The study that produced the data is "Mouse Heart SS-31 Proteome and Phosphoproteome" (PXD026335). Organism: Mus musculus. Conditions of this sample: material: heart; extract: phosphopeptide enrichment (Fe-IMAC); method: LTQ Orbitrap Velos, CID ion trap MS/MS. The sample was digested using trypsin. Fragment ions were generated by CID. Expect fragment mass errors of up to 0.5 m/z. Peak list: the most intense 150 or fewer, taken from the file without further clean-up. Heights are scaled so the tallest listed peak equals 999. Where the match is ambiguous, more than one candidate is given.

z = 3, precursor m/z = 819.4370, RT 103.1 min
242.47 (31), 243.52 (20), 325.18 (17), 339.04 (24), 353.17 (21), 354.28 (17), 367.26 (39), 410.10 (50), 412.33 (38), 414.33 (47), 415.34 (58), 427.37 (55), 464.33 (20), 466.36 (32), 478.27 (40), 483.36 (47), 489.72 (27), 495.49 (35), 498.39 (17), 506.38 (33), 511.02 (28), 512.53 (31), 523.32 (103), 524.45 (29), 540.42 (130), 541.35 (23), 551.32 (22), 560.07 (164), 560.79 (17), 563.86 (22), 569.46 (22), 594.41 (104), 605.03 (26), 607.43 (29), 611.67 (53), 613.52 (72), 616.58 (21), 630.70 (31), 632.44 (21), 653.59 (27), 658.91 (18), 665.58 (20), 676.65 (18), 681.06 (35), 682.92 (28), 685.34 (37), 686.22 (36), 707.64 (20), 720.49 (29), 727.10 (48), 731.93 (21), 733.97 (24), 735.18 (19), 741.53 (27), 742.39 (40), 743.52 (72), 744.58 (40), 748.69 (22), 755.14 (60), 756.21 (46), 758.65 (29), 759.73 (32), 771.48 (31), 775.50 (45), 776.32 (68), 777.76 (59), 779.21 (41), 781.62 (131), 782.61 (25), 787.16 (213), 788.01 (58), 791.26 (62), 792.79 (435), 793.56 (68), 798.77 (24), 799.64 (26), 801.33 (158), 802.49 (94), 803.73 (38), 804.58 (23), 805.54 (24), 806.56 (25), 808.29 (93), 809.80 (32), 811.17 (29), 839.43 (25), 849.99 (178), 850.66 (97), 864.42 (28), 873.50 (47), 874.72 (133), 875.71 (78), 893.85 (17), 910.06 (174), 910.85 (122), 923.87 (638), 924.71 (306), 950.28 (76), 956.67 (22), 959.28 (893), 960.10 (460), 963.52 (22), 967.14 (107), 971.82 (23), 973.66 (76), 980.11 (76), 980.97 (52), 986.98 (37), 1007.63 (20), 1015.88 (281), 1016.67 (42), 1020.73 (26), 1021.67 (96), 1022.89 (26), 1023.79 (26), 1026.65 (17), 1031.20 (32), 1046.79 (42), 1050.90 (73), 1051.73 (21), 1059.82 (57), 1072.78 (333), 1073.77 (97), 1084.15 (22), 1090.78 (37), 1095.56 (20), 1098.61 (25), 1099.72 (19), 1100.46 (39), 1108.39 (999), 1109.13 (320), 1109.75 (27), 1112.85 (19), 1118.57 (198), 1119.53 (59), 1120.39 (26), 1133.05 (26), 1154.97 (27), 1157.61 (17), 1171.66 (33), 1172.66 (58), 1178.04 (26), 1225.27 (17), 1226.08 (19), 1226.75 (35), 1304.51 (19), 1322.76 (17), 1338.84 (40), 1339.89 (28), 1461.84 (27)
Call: LQANLAFDPAALLPGAS[Phospho]PKSPGLK
Assignment confidence: 70%
Also possible: LQANLAFDPAALLPGASPKS[Phospho]PGLK 30%
Same sequence; the site is what is uncertain.
Protein: CapZ-interacting protein (Rcsd1, Q3UZA1)
Protein positions: 89-112
Precursor neutral mass: 2455.289 Da
Interpreted peaks, assuming the first:
414.33  y4
427.37  b4
540.42  b5
541.35  b5 M+1
560.07  y11++
594.41  b6-NH3
758.65  b7
787.16  p-H3PO4+++
792.79  y16++
801.33  y17-H3PO4++
849.99  y17++
873.50  b8
874.72  y18-H3PO4++
910.06  y19-H3PO4++
923.87  y18++
959.28  y19++
1015.88  y20++
1020.73  y11-H3PO4
1021.67  y10
1072.78  y21++
1108.39  y22++
1118.57  y11
1119.53  y11 M+1
1338.84  b13
1339.89  b13 M+1